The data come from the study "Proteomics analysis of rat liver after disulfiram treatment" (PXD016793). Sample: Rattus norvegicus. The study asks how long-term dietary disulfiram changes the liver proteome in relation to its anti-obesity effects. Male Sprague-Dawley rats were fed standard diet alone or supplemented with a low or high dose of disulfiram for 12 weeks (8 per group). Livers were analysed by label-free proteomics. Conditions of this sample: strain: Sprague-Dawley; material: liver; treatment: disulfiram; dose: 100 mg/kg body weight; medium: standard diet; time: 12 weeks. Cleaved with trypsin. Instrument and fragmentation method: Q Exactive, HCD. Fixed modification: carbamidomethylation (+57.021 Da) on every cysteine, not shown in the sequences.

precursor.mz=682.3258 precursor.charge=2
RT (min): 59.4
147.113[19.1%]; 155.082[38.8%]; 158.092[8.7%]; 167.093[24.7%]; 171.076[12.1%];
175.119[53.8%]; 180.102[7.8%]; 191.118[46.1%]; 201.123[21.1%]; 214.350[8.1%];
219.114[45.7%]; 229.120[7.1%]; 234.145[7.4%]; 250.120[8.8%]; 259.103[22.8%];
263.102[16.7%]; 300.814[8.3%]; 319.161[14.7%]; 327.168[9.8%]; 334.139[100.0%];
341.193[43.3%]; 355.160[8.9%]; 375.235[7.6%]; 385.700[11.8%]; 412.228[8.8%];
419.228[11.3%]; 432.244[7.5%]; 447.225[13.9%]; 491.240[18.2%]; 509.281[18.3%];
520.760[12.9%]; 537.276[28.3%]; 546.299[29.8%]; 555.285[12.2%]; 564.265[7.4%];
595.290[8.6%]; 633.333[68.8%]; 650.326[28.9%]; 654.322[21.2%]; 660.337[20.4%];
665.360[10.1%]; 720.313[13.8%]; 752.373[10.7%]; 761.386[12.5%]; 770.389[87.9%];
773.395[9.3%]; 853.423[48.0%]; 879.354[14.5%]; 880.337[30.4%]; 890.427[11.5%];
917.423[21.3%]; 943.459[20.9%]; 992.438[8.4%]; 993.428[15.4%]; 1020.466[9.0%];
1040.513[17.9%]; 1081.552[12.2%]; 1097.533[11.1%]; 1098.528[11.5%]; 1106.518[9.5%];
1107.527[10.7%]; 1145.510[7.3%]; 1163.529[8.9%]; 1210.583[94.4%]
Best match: AFDLM(+15.99)HSGNSIR
Conf.: near certain
PTMs: oxidation on M5
Chemical formula: C57H90N18O19S
Calculated monoisotopic mass: 1362.6350 Da
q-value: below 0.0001
Stretches of unproven order: A1-F2, G8-N9, S10-I11
Peaks accounted for:
  158.092 y1-NH3+
  175.119 y1+
  191.118 a2+
  219.114 b2+
  259.103 int(SGN)
  334.139 b3+
  375.235 y3+
  385.700 y7++
  419.228 a4+
  447.225 b4+
  546.299 y5+
  564.265 y10-H2O++
  633.333 y6+
  650.326 parent-CH4SO++
  752.373 y7-H2O+
  770.389 y7+
  853.423 y8-CH4SO+
  917.423 y8+